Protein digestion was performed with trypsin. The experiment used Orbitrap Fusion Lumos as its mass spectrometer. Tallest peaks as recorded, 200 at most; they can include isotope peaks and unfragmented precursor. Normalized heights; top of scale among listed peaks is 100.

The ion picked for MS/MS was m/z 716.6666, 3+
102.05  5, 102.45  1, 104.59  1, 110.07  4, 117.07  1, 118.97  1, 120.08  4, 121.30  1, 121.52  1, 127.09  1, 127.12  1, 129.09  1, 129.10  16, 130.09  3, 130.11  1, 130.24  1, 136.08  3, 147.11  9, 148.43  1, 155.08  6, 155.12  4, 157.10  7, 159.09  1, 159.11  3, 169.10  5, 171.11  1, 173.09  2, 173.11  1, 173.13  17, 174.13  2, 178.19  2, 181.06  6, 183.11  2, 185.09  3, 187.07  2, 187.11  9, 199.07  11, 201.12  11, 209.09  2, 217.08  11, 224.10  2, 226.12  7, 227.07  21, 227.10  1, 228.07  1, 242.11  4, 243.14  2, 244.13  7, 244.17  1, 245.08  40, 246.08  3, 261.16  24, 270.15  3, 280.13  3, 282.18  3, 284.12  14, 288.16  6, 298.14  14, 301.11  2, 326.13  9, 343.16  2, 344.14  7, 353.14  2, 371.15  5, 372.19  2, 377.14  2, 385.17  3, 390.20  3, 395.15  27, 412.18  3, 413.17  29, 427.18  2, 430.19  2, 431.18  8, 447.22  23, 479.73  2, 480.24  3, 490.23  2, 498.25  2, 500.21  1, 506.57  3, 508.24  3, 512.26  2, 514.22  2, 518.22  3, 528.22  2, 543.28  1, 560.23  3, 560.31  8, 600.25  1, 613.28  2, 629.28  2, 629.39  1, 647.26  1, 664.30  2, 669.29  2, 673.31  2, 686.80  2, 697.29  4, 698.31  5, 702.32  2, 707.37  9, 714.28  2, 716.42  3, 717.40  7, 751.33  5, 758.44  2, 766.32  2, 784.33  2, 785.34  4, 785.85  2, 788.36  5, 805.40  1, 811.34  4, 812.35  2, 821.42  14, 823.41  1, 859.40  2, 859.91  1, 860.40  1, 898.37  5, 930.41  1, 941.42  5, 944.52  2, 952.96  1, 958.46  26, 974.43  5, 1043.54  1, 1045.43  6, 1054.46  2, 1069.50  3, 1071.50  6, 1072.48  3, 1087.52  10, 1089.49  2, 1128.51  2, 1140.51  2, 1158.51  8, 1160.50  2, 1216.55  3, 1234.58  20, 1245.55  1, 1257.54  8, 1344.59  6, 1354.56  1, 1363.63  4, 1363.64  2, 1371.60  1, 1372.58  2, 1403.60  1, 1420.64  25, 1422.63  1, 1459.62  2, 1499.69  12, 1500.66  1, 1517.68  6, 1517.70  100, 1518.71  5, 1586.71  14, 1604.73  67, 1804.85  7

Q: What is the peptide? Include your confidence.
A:
- EDVSISPGEFEHNFLGENK - 99%

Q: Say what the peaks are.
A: 147.11 (y1), 261.16 (y2), 390.20 (y3), 447.22 (y4), 707.37 (y6), 821.42 (y7), 958.46 (y8), 1087.52 (y9), 1234.58 (y10), 1363.63 (y11), 1420.64 (y12), 1517.70 (y13), 1604.73 (y14), 859.40 (y15 2+), 1804.85 (y16), 245.08 (b2), 344.14 (b3), 129.10 (y1-H2O), 130.09 (y1-NH3), 243.14 (y2-H2O), 244.13 (y2-NH3), 372.19 (y3-H2O), 430.19 (y4-NH3), 543.28 (y5-NH3), 1069.50 (y9-H2O), 673.31 (y11-H2O 2+), 702.32 (y12-NH3 2+), 1499.69 (y13-H2O), 1500.66 (y13-NH3), 1586.71 (y14-H2O), 227.07 (b2-H2O), 326.13 (b3-H2O), 413.17 (b4-H2O), 613.28 (b6-H2O), 102.05 (a1), 217.08 (a2), 127.09 (int PG-CO), 155.08 (int PG), 157.10 (int SP-CO), 159.11 (int VS-CO), 169.10 (int VS-H2O), 171.11 (int LG), 173.13 (int SI-CO), 183.11 (int SI-H2O), 185.09 (int SP), 187.07 (int GE), 187.11 (int VS), 201.12 (int SI), 224.10 (int SPG-H2O), 242.11 (int SPG), 270.15 (int SIS-H2O), 284.12 (int PGE), 288.16 (int SIS), 301.11 (int GEN), 371.15 (int SPGE), 512.26 (int HNFL), 528.22 (int FEHN), 697.29 (int PGEFEH), 110.07 (immonium H), 120.08 (immonium F), 130.11 (y1-H2O isotope), 174.13 (int SI-CO isotope), 228.07 (b2-H2O isotope), 246.08 (b2 isotope), 859.91 (y15 2+ isotope), 1518.71 (y13 isotope)

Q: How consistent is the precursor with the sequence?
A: Using the theoretical m/z of 716.6675, one obtains an error of -1.3 ppm.

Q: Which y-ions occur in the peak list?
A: y1, y2, y3, y4, y6, y7, y8, y9, y10, y11, y12, y13, y14, y15 and y16.

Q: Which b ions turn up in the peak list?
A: b2 and b3.

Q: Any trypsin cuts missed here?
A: No missed cleavages.